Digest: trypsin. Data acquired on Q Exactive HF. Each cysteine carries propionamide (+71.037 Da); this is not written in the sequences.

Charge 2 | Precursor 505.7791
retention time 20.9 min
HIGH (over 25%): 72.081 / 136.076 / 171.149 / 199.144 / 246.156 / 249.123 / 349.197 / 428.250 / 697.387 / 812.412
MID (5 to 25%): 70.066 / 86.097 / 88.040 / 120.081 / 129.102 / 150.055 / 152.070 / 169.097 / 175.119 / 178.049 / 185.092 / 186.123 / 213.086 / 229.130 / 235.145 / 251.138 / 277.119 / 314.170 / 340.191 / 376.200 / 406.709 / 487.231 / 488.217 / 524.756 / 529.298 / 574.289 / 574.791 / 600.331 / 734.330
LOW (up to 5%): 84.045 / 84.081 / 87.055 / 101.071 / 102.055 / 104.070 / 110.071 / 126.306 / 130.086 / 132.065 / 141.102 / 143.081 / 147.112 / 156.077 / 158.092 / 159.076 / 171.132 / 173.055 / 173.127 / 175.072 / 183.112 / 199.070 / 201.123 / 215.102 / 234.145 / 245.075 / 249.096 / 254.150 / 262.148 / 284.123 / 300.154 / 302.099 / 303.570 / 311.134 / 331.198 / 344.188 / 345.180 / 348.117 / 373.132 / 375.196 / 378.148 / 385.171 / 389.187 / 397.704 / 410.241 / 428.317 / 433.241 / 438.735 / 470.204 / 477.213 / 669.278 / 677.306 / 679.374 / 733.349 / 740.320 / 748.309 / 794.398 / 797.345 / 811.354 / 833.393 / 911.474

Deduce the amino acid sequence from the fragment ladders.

The precursor, m/z 505.7791 with charge state 2+, has neutral mass 1009.544 Da.

With water plus a proton (19.018) as the starting point, the y ladder from the C-terminus reads:
y1 147.112: +128.094 = K
y2 234.145: +87.033 = S
y3 331.198: +97.053 = P
y4 428.250: +97.052 = P
y5 529.298: +101.048 = T
y6 600.331: +71.033 = A
y7 697.387: +97.056 = P
y8 812.412: +115.025 = D
y9 911.474: +99.062 = V
Difference between MH+ and the last y ion: 99.08 = V

Beginning at a proton (1.007), read the b ions from the N-terminus:
b2 199.144: +198.137 = possibly V + V
b3 314.170: +115.026 = D

The peptide in the match is VVDPATPPSK, at 1009.544 Da by calculation.

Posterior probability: 99%
Assigned peaks:
a2: 171.15
imm(V): 72.08
y4: 428.25
b2: 199.14
y7: 697.39
y7(2+): 349.20
y8: 812.41
b3: 314.17
y5: 529.30
imm(D): 88.04
imm(P): 70.07
y1-H2O: 129.10
y8(2+): 406.71
internal PA: 169.10
internal PS: 185.09
y6: 600.33
y7-H2O(2+): 340.19
internal DP: 213.09
y2: 234.15
y1: 147.11
imm(K-NH3): 84.08
internal DPA: 284.12
internal VD: 215.10
internal DPAT: 385.17
internal PA-CO: 141.10
y7-H2O: 679.37
y8-H2O(2+): 397.70
y4-H2O: 410.24
y1-NH3: 130.09
y9: 911.47
y3: 331.20
y8-H2O: 794.40